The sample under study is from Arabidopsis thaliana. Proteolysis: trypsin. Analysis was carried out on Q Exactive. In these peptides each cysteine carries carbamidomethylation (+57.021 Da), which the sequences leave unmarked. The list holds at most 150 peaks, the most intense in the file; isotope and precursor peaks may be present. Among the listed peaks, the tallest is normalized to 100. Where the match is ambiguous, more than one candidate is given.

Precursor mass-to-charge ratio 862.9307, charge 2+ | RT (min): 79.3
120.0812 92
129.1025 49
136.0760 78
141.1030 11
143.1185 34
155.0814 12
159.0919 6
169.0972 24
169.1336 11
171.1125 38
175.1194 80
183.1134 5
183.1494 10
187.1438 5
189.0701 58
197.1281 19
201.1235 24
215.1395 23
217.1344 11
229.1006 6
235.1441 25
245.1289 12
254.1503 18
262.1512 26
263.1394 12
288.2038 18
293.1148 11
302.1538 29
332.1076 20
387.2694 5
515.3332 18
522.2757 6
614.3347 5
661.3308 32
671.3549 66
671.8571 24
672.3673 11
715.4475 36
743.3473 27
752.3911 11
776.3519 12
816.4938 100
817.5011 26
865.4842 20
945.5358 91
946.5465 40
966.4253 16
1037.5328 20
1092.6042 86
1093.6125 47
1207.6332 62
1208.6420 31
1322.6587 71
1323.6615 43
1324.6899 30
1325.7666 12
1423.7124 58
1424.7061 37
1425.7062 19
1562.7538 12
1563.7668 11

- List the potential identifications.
  MGLTDDFETSLQVLR, 99%

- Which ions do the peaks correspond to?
  120.0812 = imm. F; 143.1185 = internal GL-CO; 171.1125 = internal GL; 175.1194 = y1; 183.1134 = internal SL-H2O; 187.1438 = internal LT-CO; 189.0701 = b2; 197.1281 = internal LT-H2O; 201.1235 = internal SL; 215.1395 = internal LT; 288.2038 = y2; 302.1538 = b3; 332.1076 = internal TDD; 387.2694 = y3; 515.3332 = y4; 715.4475 = y6; 816.4938 = y7; 817.5011 = y7 13C; 945.5358 = y8; 946.5465 = y8 13C; 1092.6042 = y9; 1093.6125 = y9 13C; 1207.6332 = y10; 1208.6420 = y10 13C; 1322.6587 = y11; 1323.6615 = y11 13C; 1423.7124 = y12; 1424.7061 = y12 13C; 1425.7062 = y12 13C2

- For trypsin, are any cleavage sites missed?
  None were missed.

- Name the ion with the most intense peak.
  m/z 816.4938 is y7: the last 7 residues (TSLQVLR), charge 1+.

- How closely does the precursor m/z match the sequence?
  Taking 862.9298 as the calculated m/z, the error equals +1.0 ppm.

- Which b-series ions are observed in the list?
  b2 and b3.